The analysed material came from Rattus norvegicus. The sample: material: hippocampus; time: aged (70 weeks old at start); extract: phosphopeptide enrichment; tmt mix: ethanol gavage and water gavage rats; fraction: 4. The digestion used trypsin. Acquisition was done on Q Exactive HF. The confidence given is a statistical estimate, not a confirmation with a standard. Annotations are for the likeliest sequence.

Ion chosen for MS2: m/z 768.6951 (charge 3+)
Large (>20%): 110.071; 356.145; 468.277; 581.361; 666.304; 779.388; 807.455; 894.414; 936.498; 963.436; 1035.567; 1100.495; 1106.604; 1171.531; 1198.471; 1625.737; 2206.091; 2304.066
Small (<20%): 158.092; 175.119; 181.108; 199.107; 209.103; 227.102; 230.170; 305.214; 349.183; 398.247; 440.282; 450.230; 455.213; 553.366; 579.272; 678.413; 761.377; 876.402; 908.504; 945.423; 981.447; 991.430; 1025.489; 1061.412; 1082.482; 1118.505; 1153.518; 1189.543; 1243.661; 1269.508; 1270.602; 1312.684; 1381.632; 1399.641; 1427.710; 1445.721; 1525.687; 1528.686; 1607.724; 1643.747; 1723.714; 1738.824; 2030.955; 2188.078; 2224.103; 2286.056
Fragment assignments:
- 175.12: y1 +R
- 349.18: y3 +SS
- 450.23: y4 +T
- 579.27: y5 +E
- 666.30: y6 +S
- 779.39: y7 +I
- 894.41: y8 +D
- 1061.41: y9 +S(+79.97)
- 1198.47: y10 +H
- 1269.51: y11 +A
- 1723.71: y15
- 468.28: b1 +(+304.21)-Y
- 581.36: b2 +L
- 678.41: b3 +P
- 807.46: b4 +E
- 936.50: b5 +E
- 1035.57: b6 +V
- 1106.60: b7 +A
- 1243.66: b8 +H
- 1525.69: b10 +S(+79.97)D
- 158.09: y1-NH3
- 761.38: y7-H2O
- 876.40: y8-H2O
- 963.44: y9-H3PO4
- 1100.50: y10-H3PO4
- 1171.53: y11-H3PO4
- 1270.60: y12-H3PO4
- 1399.64: y13-H3PO4
- 1528.69: y14-H3PO4
- 1625.74: y15-H3PO4
- 1738.82: y16-H3PO4
- 1312.68: b9-H3PO4
- 1427.71: b10-H3PO4
- 440.28: a1
- 553.37: a2
- 908.50: a5
- 2304.07: prec
- 181.11: internal AH-CO
- 199.11: internal PE-CO
- 209.10: internal AH
- 227.10: internal PE
- 356.15: internal PEE
- 455.21: internal PEEV
- 110.07: H immonium
- 305.21: cleaved tag
Possible peptides:
- (+304.21)-YLPEEVAHS(+79.97)DISETSSR - very strong, 99%
Mods: a TMTpro tag on the N-terminus and phosphorylation on S9
Formula: C89[13C]7H152N23[15N]2O38P
Monoisotopic mass: 2303.0643 Da
Precursor error: -0.4 ppm
Share of listed intensity explained: 85%
Cleavages seen: 15 of 16
Protein: Glutamate receptor ionotropic, NMDA 2A (Grin2a, Q00959)
Protein positions: 1051-1067
Residues whose order the peaks leave open: none